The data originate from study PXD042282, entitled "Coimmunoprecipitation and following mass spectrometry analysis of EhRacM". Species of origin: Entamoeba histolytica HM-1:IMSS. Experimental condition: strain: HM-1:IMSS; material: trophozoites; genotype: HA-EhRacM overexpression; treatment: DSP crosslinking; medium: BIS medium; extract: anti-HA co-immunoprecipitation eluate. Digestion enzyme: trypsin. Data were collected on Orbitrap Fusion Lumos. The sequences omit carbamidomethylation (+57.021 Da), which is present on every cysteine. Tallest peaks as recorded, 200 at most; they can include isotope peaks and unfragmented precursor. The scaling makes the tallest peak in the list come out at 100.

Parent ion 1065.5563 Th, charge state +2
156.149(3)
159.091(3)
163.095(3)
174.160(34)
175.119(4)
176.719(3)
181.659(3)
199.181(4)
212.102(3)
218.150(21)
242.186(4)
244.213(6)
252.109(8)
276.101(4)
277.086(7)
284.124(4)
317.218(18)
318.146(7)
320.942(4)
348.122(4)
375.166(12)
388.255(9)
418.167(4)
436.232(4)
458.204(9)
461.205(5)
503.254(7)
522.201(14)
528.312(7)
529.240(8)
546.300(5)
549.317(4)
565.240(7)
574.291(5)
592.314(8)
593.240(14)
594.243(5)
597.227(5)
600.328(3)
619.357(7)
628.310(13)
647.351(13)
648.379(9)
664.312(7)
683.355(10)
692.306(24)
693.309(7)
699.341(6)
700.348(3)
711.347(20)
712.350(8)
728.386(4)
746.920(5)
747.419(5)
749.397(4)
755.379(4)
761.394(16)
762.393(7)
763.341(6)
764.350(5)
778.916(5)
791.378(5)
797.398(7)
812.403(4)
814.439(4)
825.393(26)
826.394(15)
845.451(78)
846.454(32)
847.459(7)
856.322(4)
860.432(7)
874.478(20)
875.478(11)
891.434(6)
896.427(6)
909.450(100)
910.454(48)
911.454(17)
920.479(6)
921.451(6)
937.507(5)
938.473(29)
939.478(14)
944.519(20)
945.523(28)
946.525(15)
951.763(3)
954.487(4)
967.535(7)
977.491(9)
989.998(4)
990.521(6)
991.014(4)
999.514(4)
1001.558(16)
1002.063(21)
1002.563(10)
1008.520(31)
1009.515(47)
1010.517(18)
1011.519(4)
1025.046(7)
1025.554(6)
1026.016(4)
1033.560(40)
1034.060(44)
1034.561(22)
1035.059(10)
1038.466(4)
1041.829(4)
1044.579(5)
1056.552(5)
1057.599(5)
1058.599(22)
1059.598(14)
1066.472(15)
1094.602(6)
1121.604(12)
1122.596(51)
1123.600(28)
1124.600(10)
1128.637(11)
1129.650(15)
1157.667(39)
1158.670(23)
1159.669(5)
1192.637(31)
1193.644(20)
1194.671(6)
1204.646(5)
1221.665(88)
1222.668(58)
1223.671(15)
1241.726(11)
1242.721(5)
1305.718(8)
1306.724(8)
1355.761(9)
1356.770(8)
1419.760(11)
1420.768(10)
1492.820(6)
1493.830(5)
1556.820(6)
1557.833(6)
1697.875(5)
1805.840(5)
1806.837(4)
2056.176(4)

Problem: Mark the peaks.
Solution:
- a2, 199.181
- y2, 218.150
- int HN, 252.109
- int GM(ox)A, 276.101
- int M(ox)E, 277.086
- y3, 317.218
- int PGY, 318.146
- int M(ox)EA, 348.122
- int PGYG, 375.166
- y4, 388.255
- int AHNI, 436.232
- int LM(ox)EA, 461.205
- b4, 503.254
- int PGYGM(ox), 522.201
- y6-CH4SO, 528.312
- a5, 546.300
- b5, 574.291
- y6, 592.314
- int PGYGM(ox)A, 593.240
- int PGYGM(ox)A isotope, 594.243
- b6-CH4SO, 647.351
- a6, 683.355
- b6, 711.347
- b6 isotope, 712.350
- y15-CH4SO 2+, 746.920
- y15-CH4SO 2+ isotope, 747.419
- y7, 755.379
- b14-NH3 2+, 761.394
- y15 2+, 778.916
- a7, 797.398
- y8, 812.403
- y16 2+, 814.439
- b7, 825.393
- b7 isotope, 826.394
- y9-CH4SO, 845.451
- y9-CH4SO isotope, 846.454
- y9-CH4SO 2nd isotope, 847.459
- b8-CH4SO, 874.478
- b8-CH4SO isotope, 875.478
- y9, 909.450
- y9 isotope, 910.454
- y9 2nd isotope, 911.454
- b8-NH3, 921.451
- b8, 938.473
- b8 isotope, 939.478
- y10-CH4SO, 944.519
- y10, 1008.520
- b9, 1009.515
- b9 isotope, 1010.517
- b9 2nd isotope, 1011.519
- prec-CH4SO 2+, 1033.560
- prec-CH4SO 2+ isotope, 1034.060
- prec-CH4SO 2+ 2nd isotope, 1034.561
- prec-CH4SO 2+ 3rd isotope, 1035.059
- prec-H2O 2+, 1056.552
- y11-CH4SO, 1057.599
- b10-CH4SO, 1058.599
- b10-CH4SO isotope, 1059.598
- a10, 1094.602
- y11, 1121.604
- b10, 1122.596
- b10 isotope, 1123.600
- b10 2nd isotope, 1124.600
- y12-CH4SO, 1128.637
- y12-CH4SO isotope, 1129.650
- b11-CH4SO, 1157.667
- b11-CH4SO isotope, 1158.670
- b11-CH4SO 2nd isotope, 1159.669
- y12, 1192.637
- y12 isotope, 1193.644
- b11-NH3, 1204.646
- b11, 1221.665
- b11 isotope, 1222.668
- b11 2nd isotope, 1223.671
- y13-CH4SO, 1241.726
- y13-CH4SO isotope, 1242.721
- y13, 1305.718
- y13 isotope, 1306.724
- y14-CH4SO, 1355.761
- y14-CH4SO isotope, 1356.770
- y14, 1419.760
- y14 isotope, 1420.768
- y15-CH4SO, 1492.820
- y15-CH4SO isotope, 1493.830
- y15, 1556.820
- y15 isotope, 1557.833

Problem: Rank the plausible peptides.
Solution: LLM(ox)EAHNIAIVPGYGM(ox)AVAK, near certain, 99%

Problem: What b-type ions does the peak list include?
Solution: b4, b5, b6, b7, b8, b9, b10 and b11.